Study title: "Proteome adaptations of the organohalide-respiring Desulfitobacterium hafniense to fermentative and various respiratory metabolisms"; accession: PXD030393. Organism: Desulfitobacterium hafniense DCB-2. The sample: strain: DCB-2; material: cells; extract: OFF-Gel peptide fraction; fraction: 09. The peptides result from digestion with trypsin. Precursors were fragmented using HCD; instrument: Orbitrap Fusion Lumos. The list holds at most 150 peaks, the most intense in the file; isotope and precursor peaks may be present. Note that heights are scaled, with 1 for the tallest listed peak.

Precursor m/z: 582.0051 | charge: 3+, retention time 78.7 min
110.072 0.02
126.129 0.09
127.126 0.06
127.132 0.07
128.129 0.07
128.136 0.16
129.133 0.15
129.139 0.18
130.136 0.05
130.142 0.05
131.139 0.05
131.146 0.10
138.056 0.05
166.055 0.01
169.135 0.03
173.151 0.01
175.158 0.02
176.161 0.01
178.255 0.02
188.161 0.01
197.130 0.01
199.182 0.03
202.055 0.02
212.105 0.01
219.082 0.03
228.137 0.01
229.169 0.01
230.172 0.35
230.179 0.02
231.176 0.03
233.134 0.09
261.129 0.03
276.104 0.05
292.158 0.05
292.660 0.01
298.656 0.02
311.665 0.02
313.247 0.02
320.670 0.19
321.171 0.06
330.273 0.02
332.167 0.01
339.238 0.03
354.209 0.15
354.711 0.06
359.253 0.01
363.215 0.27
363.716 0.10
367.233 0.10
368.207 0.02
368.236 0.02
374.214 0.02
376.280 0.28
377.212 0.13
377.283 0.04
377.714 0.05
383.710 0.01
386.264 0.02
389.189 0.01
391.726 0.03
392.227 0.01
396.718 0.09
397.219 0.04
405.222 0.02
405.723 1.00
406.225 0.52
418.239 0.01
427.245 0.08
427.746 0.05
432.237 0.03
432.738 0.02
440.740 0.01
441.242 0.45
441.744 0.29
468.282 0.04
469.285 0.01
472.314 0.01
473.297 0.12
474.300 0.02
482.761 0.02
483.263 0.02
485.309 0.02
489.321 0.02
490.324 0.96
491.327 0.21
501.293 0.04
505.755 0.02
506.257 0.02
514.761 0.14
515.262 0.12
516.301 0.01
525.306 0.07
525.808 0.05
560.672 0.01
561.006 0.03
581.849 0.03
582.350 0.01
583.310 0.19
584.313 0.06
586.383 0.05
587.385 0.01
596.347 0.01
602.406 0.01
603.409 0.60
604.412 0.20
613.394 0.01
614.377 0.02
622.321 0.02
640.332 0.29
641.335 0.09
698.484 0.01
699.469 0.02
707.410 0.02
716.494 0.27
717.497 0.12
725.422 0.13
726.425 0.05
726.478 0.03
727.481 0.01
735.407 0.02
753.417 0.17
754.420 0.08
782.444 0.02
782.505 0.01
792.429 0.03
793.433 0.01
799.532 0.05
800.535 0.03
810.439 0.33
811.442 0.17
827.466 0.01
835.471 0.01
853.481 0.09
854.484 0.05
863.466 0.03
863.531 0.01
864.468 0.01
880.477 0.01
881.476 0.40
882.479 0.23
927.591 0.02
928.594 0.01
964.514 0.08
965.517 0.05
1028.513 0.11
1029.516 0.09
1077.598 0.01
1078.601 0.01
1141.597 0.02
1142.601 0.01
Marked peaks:
376.280 y1
490.324 y2
603.409 y3
716.494 y4
863.531 y5
367.233 b1
468.282 b2
292.158 b3++
640.332 b4
320.670 b4++
753.417 b5
377.212 b5++
810.439 b6
405.723 b6++
881.476 b7
441.242 b7++
1028.513 b8
514.761 b8++
1141.597 b9
359.253 y1-NH3
472.314 y2-H2O
473.297 y2-NH3
586.383 y3-NH3
698.484 y4-H2O
699.469 y4-NH3
799.532 y5-CH4SO
927.591 y7-CH4SO
622.321 b4-H2O
311.665 b4-H2O++
735.407 b5-H2O
368.207 b5-H2O++
792.429 b6-H2O
396.718 b6-H2O++
863.466 b7-H2O
432.237 b7-H2O++
964.514 b8-CH4SO
505.755 b8-H2O++
1077.598 b9-CH4SO
339.238 a1
725.422 a5
782.444 a6
853.481 a7
560.672 precursor-CH4SO+++
219.082 internal-AM(ox)
228.137 internal-LN
233.134 internal-M(ox)L-CO
261.129 internal-M(ox)L
276.104 internal-GAM(ox)
332.167 internal-AM(ox)L
374.214 internal-M(ox)LL
389.189 internal-LGAM(ox)
110.072 H immonium
230.172 cleaved tag
126.129 tag reporter
127.126 tag reporter
127.132 tag reporter
128.129 tag reporter
128.136 tag reporter
129.133 tag reporter
129.139 tag reporter
130.136 tag reporter
130.142 tag reporter
131.139 tag reporter
131.146 tag reporter
231.176 cleaved tag isotope
292.660 b3++ isotope
321.171 b4++ isotope
368.236 b1 isotope
377.283 y1 isotope
377.714 b5++ isotope
397.219 b6-H2O++ isotope
406.225 b6++ isotope
432.738 b7-H2O++ isotope
441.744 b7++ isotope
469.285 b2 isotope
474.300 y2-NH3 isotope
491.327 y2 isotope
506.257 b8-H2O++ isotope
515.262 b8++ isotope
587.385 y3-NH3 isotope
604.412 y3 isotope
641.335 b4 isotope
717.497 y4 isotope
726.425 a5 isotope
754.420 b5 isotope
793.433 b6-H2O isotope
800.535 y5-CH4SO isotope
811.442 b6 isotope
854.484 a7 isotope
864.468 b7-H2O isotope
882.479 b7 isotope
928.594 y7-CH4SO isotope
965.517 b8-CH4SO isotope
1029.516 b8 isotope
1078.601 b9-CH4SO isotope
1142.601 b9 isotope
Best hit: (tmt)-HTDGLGAM(ox)LLNK(tmt)
Probability: 99%
Chemical formula: C70[13C]8H132N18[15N]2O22S
Intensity explained: 85%
Bonds covered: 11 of 11
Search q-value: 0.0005
Protein: Arylsulfotransferase (Dhaf_0171, B8FZF6)
Position in protein: 442-453